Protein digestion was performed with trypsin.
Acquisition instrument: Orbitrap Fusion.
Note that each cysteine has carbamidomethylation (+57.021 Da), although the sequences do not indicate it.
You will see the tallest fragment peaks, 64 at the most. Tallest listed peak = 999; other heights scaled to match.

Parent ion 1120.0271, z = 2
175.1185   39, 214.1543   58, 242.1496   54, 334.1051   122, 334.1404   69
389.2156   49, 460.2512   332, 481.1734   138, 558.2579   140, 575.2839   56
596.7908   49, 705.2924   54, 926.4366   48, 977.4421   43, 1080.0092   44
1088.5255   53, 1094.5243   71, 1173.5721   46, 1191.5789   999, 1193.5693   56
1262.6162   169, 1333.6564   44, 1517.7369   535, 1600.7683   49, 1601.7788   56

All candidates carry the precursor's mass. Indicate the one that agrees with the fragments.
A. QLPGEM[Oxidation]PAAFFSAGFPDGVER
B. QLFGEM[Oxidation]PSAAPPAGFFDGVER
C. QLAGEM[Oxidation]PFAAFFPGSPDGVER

B
Per candidate, the matched b and y ions number 4 for A, 11 for B and 4 for C.

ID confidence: firm, 99%
Peak identities: y11 (1191.5789), y4 (460.2512), y12 (1262.6162), b5-NH3 (558.2579), internal-FGEM[Oxidation] (481.1734), internal-GEM[Oxidation] (334.1051), y10 (1094.5243), internal-FGE (334.1404), a2 (214.1543), y16-CH4SO isotope (1601.7788), b5 (575.2839), b6-NH3 (705.2924), b2 (242.1496), y16-CH4SO (1600.7683), b3 (389.2156), y8 (926.4366), y11-H2O (1173.5721), y13 (1333.6564), b9 (977.4421), y1 (175.1185)